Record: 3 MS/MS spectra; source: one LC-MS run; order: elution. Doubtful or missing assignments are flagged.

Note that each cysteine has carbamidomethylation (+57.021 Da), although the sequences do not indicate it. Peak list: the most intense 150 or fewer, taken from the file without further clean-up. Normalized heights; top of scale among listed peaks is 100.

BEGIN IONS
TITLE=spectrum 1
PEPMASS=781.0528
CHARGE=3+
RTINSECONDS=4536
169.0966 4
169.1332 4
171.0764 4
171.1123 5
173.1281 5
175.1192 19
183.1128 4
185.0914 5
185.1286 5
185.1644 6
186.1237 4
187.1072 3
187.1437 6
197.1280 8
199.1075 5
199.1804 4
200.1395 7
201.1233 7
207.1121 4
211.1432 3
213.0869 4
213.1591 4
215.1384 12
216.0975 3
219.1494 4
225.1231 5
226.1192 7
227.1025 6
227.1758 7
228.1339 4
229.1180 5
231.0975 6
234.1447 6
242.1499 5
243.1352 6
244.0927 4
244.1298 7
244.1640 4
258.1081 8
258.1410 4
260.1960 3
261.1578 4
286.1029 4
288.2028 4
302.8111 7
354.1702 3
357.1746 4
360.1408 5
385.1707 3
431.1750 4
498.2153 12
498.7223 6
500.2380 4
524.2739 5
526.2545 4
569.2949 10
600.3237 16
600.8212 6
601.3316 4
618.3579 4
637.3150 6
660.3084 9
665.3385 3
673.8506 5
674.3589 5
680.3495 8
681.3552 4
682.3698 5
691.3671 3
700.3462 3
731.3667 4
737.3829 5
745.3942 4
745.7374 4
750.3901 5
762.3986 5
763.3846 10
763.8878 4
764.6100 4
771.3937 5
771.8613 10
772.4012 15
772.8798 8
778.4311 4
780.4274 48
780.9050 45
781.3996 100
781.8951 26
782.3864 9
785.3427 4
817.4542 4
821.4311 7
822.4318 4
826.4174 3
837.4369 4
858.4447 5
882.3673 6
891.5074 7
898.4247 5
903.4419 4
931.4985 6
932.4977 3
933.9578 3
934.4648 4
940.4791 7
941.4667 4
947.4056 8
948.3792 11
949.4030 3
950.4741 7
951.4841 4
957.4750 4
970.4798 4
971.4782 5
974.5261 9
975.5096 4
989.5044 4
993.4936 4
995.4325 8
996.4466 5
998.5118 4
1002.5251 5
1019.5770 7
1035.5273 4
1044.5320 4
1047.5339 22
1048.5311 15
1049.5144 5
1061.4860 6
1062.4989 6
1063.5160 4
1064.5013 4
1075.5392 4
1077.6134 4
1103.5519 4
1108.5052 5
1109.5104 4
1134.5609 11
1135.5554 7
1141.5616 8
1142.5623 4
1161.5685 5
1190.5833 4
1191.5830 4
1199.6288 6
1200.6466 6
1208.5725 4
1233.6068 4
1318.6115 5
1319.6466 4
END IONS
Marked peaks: 637.3150 is y5 | 750.3901 is y6 | 821.4311 is y7 | 950.4741 is y8 | 1047.5339 is y9 | 524.2739 is y9 2+ | 1134.5609 is y10 | 1233.6068 is y11 | 673.8506 is y12 2+ | 971.4782 is y17 2+ | 995.4325 is b8 | 498.2153 is b8 2+ | 1108.5052 is b9 | 244.1298 is y2-H2O | 665.3385 is y12-NH3 2+ | 219.1494 is a2 | 822.4318 is y7 13C | 951.4841 is y8 13C | 1048.5311 is y9 13C | 1109.5104 is b9 13C | 1135.5554 is y10 13C
Best match: FVH(+15.99)SENQHLVSPEALDFLDK
Confidence: speculative, 30%
Next best: FVHSENQH(+15.99)LVSPEALDFLDK - speculative, 10%; something unlisted - tentative, 60%

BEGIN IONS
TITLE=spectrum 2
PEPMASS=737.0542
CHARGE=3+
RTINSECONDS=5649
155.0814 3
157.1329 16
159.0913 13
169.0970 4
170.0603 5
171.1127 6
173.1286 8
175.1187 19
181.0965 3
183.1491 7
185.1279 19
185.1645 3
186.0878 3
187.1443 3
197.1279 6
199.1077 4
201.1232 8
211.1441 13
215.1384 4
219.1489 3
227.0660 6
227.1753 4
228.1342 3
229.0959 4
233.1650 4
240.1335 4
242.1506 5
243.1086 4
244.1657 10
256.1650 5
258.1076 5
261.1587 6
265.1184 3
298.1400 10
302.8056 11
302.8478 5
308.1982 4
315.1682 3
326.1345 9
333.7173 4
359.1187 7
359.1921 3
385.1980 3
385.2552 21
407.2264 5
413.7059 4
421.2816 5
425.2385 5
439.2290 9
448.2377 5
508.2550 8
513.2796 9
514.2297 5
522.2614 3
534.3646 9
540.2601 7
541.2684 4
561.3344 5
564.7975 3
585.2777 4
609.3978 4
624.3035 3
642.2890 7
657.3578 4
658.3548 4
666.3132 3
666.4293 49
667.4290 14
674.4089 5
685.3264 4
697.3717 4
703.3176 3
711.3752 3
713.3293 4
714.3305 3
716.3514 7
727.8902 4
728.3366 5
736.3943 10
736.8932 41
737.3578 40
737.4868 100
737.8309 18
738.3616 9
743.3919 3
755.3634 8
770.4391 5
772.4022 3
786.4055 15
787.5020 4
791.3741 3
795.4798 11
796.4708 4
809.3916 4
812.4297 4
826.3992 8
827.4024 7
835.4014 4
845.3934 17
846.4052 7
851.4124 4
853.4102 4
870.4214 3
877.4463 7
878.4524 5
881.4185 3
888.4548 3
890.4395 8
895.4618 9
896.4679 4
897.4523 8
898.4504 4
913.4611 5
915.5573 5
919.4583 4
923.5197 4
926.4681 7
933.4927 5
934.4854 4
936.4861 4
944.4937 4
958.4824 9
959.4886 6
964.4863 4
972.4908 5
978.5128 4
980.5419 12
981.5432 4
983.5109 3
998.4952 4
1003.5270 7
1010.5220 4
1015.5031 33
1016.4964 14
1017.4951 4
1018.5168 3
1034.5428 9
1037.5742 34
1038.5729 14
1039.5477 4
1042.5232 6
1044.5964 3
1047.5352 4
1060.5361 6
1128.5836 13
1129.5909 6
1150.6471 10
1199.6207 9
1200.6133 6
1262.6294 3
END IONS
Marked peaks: none
Best match: not identified

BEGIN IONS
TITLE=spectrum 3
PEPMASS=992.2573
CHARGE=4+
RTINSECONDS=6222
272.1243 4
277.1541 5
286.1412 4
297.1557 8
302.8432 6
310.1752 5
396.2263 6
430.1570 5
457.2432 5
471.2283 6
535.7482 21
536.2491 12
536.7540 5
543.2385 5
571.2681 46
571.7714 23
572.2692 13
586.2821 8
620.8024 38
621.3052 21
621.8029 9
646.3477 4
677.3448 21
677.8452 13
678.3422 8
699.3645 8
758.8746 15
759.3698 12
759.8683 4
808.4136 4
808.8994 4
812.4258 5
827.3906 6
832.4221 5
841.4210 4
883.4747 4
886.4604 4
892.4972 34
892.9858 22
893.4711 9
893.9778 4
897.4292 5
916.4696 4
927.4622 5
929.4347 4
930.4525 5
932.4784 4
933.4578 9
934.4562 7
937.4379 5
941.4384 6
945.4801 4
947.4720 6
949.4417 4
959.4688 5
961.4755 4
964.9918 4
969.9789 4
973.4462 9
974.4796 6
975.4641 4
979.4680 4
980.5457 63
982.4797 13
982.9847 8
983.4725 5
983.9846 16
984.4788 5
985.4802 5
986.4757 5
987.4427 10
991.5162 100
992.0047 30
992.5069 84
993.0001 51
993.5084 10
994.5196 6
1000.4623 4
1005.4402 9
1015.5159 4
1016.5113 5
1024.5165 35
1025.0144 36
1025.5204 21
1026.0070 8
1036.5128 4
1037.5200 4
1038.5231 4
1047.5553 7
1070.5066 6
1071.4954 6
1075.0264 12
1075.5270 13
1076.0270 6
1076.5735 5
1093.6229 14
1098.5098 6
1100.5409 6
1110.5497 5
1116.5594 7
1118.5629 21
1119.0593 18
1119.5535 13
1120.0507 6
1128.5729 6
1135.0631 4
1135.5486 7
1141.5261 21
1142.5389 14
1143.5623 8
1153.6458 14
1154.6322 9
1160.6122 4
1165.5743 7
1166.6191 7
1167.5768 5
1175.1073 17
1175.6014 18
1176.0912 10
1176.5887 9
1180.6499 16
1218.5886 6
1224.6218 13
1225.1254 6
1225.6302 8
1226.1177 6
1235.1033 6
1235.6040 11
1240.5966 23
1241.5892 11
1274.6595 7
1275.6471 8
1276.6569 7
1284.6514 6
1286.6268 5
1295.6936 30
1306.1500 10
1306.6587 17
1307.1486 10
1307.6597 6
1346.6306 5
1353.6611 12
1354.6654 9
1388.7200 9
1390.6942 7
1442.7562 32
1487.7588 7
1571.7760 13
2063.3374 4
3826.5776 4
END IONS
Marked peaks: 927.4622 is y16 2+ | 1024.5165 is y18 2+ | 1075.0264 is y19 2+ | 1118.5629 is y20 2+ | 1175.1073 is y21 2+ | 1224.6218 is y22 2+ | 1306.1500 is y23 2+ | 941.4384 is b8 | 471.2283 is b8 2+ | 1070.5066 is b9 | 535.7482 is b9 2+ | 1141.5261 is b10 | 571.2681 is b10 2+ | 1240.5966 is b11 | 620.8024 is b11 2+ | 1353.6611 is b12 | 677.3448 is b12 2+ | 758.8746 is b13 2+ | 808.4136 is b14 2+ | 812.4258 is y7-H2O | 959.4688 is y8-H2O | 1015.5159 is y18-H2O 2+ | 1165.5743 is b21-NH3 2+ | 272.1243 is internal-AEA | 286.1412 is internal-DVA | 536.2491 is b9 2+ 13C | 536.7540 is b9 2+ 13C2 | 571.7714 is b10 2+ 13C | 572.2692 is b10 2+ 13C2 | 621.3052 is b11 2+ 13C | 621.8029 is b11 2+ 13C2 | 677.8452 is b12 2+ 13C | 678.3422 is b12 2+ 13C2 | 759.3698 is b13 2+ 13C | 759.8683 is b13 2+ 13C2 | 1025.0144 is y18 2+ 13C | 1025.5204 is y18 2+ 13C2 | 1075.5270 is y19 2+ 13C | 1076.0270 is y19 2+ 13C2 | 1119.0593 is y20 2+ 13C | 1119.5535 is y20 2+ 13C2 | 1120.0507 is y20 2+ 13C3 | 1142.5389 is b10 13C | 1175.6014 is y21 2+ 13C | 1225.1254 is y22 2+ 13C | 1225.6302 is y22 2+ 13C2 | 1241.5892 is b11 13C | 1306.6587 is y23 2+ 13C | 1354.6654 is b12 13C
Best match: CLRPEDVAEAVIYVLSTPPHVQVGDIQM(+15.99)RPTEQVT at M+2
Confidence: fair, 80%
Next best: CLRPEDVAEAVIYVLSTPPH(+15.99)VQVGDIQMRPTEQVT at M+2 - speculative, 5%
Taxon: Mus musculus

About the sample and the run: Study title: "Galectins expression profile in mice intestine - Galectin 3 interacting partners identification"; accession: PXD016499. organism=Mus musculus. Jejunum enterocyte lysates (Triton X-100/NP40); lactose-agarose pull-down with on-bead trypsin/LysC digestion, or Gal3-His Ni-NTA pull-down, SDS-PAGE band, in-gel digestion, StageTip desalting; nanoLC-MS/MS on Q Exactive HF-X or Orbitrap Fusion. Conditions of this sample: strain: C57BL/6; material: jejunum enterocytes. Proteins were subjected to digestion with trypsin. Fragmentation was done with HCD.